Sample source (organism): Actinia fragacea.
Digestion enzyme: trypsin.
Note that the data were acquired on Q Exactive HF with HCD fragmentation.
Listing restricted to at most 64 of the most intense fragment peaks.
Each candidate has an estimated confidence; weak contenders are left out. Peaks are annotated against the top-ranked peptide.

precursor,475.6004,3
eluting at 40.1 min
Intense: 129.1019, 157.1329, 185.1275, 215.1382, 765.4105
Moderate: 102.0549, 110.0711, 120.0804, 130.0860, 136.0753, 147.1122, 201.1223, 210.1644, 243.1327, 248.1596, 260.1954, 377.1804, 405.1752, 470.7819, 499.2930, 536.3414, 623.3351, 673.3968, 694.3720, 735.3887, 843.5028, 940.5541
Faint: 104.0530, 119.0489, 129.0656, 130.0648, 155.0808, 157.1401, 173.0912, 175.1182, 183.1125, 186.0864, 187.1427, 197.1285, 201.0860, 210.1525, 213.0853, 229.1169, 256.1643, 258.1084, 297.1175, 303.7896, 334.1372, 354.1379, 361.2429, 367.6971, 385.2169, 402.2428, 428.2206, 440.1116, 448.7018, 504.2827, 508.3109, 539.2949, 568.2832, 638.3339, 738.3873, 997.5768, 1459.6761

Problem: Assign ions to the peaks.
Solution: y1+ +K at 147.1122 | y2+ +L at 260.1954 | y3++ +I at 187.1427 | y4+ +Y at 536.3414 | y5+ +H at 673.3968 | y7+ +GL at 843.5028 | y8+ +P at 940.5541 | y8++ at 470.7819 | y9+ +G at 997.5768 | y9++ at 499.2930 | b2+ +LE at 243.1327 | y1-H2O+ at 129.1019 | y1-NH3+ at 130.0860 | a2+ at 215.1382 | int(PGLHY) at 568.2832 | Imm-E at 102.0549 | Imm-H at 110.0711 | Imm-Y at 136.0753

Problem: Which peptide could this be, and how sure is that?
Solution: LEANGPGLHYILK, secure, 99%

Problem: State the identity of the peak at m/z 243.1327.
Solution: The ion b2+ gives the peak at m/z 243.1327; it corresponds to the first 2 residues (LE), charge 1+.

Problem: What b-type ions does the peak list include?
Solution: b2.

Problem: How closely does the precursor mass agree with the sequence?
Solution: Since the calculated m/z is 475.6014, the error works out to -2.1 ppm.

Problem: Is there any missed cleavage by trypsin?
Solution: None were missed.